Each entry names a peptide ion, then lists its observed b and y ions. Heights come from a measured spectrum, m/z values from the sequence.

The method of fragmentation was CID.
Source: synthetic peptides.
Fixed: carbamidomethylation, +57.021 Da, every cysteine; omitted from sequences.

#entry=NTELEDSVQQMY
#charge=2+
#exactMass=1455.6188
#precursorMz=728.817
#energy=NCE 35
M/Z & rel_int & Annotation \\
216.098 & 60 & b(2) \\
313.122 & 220 & y(2) \\
345.140 & 60 & b(3) \\
441.180 & 320 & y(3) \\
458.225 & 220 & b(4) \\
569.239 & 700 & y(4) \\
587.267 & 520 & b(5) \\
668.307 & 160 & y(5) \\
702.294 & 1000 & b(6) \\
755.339 & 180 & y(6) \\
789.326 & 160 & b(7) \\
870.366 & 720 & y(7) \\
888.395 & 400 & b(8) \\
999.409 & 380 & y(8) \\
1016.453 & 1000 & b(9) \\
1112.493 & 200 & y(9) \\
1144.512 & 620 & b(10) \\
1241.535 & 40 & y(10) \\
1275.552 & 340 & b(11) \\

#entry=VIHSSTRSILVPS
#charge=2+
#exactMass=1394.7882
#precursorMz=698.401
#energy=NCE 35
M/Z & rel_int & Annotation \\
203.103 & 50 & y(2) \\
213.160 & 30 & b(2) \\
302.171 & 20 & y(3) \\
350.219 & 60 & b(3) \\
391.219 & 30 & b(7)^2+ \\
480.280 & 10 & y(9)^2+ \\
491.277 & 60 & b(9)^2+ \\
524.283 & 80 & b(5) \\
547.819 & 190 & b(10)^2+ \\
592.325 & 450 & y(11)^2+ \\
597.354 & 630 & b(11)^2+ \\
615.371 & 20 & y(6) \\
625.330 & 20 & b(6) \\
645.880 & 1000 & b(12)^2+ \\
648.867 & 30 & y(12)^2+ \\
959.552 & 10 & y(9) \\
981.548 & 40 & b(9) \\
1046.584 & 500 & y(10) \\
1094.632 & 60 & b(10) \\
1183.643 & 30 & y(11) \\
1193.700 & 380 & b(11) \\

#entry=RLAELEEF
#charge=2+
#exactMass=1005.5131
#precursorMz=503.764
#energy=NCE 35
M/Z & rel_int & Annotation \\
166.086 & 330 & y(1) \\
270.192 & 20 & b(2) \\
295.129 & 150 & y(2) \\
341.230 & 40 & b(3) \\
356.703 & 60 & b(6)^2+ \\
421.224 & 390 & b(7)^2+ \\
424.171 & 100 & y(3) \\
470.272 & 140 & b(4) \\
537.255 & 80 & y(4) \\
583.356 & 240 & b(5) \\
666.298 & 30 & y(5) \\
712.399 & 610 & b(6) \\
737.335 & 20 & y(6) \\
841.441 & 1000 & b(7) \\

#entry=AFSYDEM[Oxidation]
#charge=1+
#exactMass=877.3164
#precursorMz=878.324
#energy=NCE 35
M/Z & rel_int & Annotation \\
295.096 & 80 & y(2) \\
306.145 & 10 & b(3) \\
410.123 & 310 & y(3) \\
469.208 & 40 & b(4) \\
573.186 & 410 & y(4) \\
584.235 & 220 & b(5) \\
660.218 & 1000 & y(5) \\
713.278 & 640 & b(6) \\
807.287 & 40 & y(6) \\

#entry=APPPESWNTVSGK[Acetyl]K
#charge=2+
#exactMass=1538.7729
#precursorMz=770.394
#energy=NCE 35
M/Z & rel_int & Annotation \\
266.150 & 10 & b(3) \\
461.272 & 30 & y(4) \\
560.340 & 10 & y(5) \\
637.822 & 20 & y(11)^2+ \\
661.388 & 10 & y(6) \\
686.349 & 1000 & y(12)^2+ \\
734.875 & 280 & y(13)^2+ \\
961.510 & 20 & y(8) \\
1048.542 & 30 & y(9) \\
1079.516 & 20 & b(10) \\
1177.585 & 10 & y(10) \\
1274.638 & 90 & y(11) \\
1371.690 & 330 & y(12) \\
1393.675 & 20 & b(13) \\

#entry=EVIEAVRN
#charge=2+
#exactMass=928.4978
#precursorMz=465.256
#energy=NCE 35
M/Z & rel_int & Annotation \\
133.061 & 23 & y(1) \\
229.118 & 198 & b(2) \\
230.137 & 12 & y(4)^2+ \\
289.162 & 1000 & y(2) \\
294.659 & 23 & y(5)^2+ \\
342.202 & 116 & b(3) \\
351.201 & 430 & y(6)^2+ \\
388.230 & 546 & y(3) \\
399.229 & 326 & b(7)^2+ \\
400.735 & 151 & y(7)^2+ \\
459.267 & 523 & y(4) \\
542.282 & 81 & b(5) \\
588.310 & 651 & y(5) \\
641.350 & 105 & b(6) \\
701.394 & 407 & y(6) \\
797.452 & 221 & b(7) \\
800.462 & 23 & y(7) \\

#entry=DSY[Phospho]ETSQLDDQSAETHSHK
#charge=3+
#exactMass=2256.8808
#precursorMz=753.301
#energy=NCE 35
M/Z & rel_int & Annotation \\
284.172 & 20 & y(2) \\
305.159 & 10 & y(5)^2+ \\
369.680 & 10 & y(6)^2+ \\
371.204 & 30 & y(3) \\
405.199 & 20 & y(7)^2+ \\
446.096 & 90 & b(3) \\
448.715 & 20 & y(8)^2+ \\
508.263 & 30 & y(4) \\
512.744 & 80 & y(9)^2+ \\
570.257 & 170 & y(10)^2+ \\
575.138 & 130 & b(4) \\
609.310 & 50 & y(5) \\
627.771 & 390 & y(11)^2+ \\
676.186 & 70 & b(5) \\
684.313 & 690 & y(12)^2+ \\
738.353 & 70 & y(6) \\
763.218 & 20 & b(6) \\
791.858 & 880 & y(14)^2+ \\
809.390 & 30 & y(7) \\
842.382 & 1000 & y(15)^2+ \\
891.277 & 40 & b(7) \\
896.422 & 50 & y(8) \\
906.903 & 740 & y(16)^2+ \\
944.349 & 10 & b(16)^2+ \\
987.865 & 30 & b(17)^2+ \\
1004.361 & 50 & b(8) \\
1024.481 & 30 & y(9) \\
1028.418 & 890 & y(17)^2+ \\
1056.395 & 40 & b(18)^2+ \\
1071.934 & 10 & y(18)^2+ \\
1119.388 & 30 & b(9) \\
1139.508 & 20 & y(10) \\
1234.415 & 30 & b(10) \\
1254.535 & 10 & y(11) \\

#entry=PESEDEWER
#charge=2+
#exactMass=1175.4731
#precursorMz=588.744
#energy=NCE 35
M/Z & rel_int & Annotation \\
175.119 & 30 & y(1) \\
227.103 & 230 & b(2) \\
304.162 & 50 & y(2) \\
310.145 & 20 & y(4)^2+ \\
314.135 & 70 & b(3) \\
432.180 & 10 & y(6)^2+ \\
443.177 & 90 & b(4) \\
475.696 & 20 & y(7)^2+ \\
490.241 & 180 & y(3) \\
540.217 & 80 & y(8)^2+ \\
558.204 & 210 & b(5) \\
619.283 & 270 & y(4) \\
687.247 & 40 & b(6) \\
734.310 & 210 & y(5) \\
863.353 & 120 & y(6) \\
873.326 & 20 & b(7) \\
950.385 & 1000 & y(7) \\
1002.369 & 30 & b(8) \\
1079.428 & 180 & y(8) \\